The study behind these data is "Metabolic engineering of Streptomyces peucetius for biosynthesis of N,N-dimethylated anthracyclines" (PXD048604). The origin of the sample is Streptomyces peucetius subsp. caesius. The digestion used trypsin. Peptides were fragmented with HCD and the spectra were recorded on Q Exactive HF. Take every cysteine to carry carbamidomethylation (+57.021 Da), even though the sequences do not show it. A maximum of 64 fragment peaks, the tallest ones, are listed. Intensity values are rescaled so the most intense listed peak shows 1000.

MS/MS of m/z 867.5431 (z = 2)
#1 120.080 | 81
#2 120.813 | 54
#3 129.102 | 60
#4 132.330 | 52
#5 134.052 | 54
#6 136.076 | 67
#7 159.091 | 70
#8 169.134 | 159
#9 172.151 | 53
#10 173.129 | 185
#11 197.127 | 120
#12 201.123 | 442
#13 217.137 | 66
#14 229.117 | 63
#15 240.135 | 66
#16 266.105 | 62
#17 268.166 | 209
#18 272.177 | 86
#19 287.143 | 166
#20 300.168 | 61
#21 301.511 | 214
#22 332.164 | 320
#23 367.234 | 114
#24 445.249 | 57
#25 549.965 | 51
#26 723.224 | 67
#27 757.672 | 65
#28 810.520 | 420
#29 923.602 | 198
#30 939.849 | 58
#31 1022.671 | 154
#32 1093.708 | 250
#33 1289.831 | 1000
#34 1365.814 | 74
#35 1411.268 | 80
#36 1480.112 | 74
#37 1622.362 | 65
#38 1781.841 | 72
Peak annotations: 1289.83 is y13; 201.12 is b2; 810.52 is y8; 332.16 is b3; 1093.71 is y11; 268.17 is int. PVA; 923.60 is y9; 173.13 is a2; 169.13 is int. PV-CO; 1022.67 is y10; 197.13 is int. PV; 367.23 is int. PVAV; 240.14 is int. PAA; 445.25 is b4
Assignment: SLMLPVAVLPAAALLVR [very likely]
Mods: none | Precursor error: +4.6 ppm | Bond coverage: 7 of 16 | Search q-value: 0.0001